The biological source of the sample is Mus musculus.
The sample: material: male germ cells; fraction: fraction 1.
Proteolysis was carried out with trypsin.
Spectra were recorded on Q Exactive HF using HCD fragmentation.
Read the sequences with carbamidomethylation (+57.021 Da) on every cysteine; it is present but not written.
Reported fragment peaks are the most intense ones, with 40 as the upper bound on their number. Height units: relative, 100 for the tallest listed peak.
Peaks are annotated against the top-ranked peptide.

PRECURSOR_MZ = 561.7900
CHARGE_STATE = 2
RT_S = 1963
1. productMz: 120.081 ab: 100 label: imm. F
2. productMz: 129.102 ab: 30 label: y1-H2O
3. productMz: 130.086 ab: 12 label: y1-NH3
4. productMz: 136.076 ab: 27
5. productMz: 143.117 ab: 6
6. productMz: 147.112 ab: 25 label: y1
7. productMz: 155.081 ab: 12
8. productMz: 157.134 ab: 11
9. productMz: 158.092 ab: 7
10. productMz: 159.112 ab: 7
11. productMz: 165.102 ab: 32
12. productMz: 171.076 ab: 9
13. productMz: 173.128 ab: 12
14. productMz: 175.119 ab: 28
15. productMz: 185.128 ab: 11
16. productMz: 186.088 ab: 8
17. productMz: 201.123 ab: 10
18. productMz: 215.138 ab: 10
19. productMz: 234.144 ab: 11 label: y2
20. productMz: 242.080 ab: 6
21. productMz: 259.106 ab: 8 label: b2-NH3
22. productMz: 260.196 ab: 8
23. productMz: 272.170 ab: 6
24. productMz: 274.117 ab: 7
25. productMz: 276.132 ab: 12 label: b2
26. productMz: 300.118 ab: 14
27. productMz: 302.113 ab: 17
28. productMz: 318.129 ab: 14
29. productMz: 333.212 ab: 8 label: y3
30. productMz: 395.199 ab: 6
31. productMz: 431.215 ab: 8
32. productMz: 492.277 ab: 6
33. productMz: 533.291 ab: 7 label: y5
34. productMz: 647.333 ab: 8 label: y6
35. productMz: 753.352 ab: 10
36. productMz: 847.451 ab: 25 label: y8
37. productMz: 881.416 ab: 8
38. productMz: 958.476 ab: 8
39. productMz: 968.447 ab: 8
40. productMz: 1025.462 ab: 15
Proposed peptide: FQSLNAEVSK, probability 99%
Molecular formula: C49H79N13O17
Monoisotopic mass: 1121.5717 Da
Mass error: -5.6 ppm
Intensity explained: 43%
Cleavages seen: 6 of 9
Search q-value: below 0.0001
Source protein: Leukocyte elastase inhibitor A (Serpinb1a, Q9D154)
Location: 70-79
Neutral mass: 1121.565 Da
Residues the ladder does not order: F1-Q2, S3-L4, A6-E7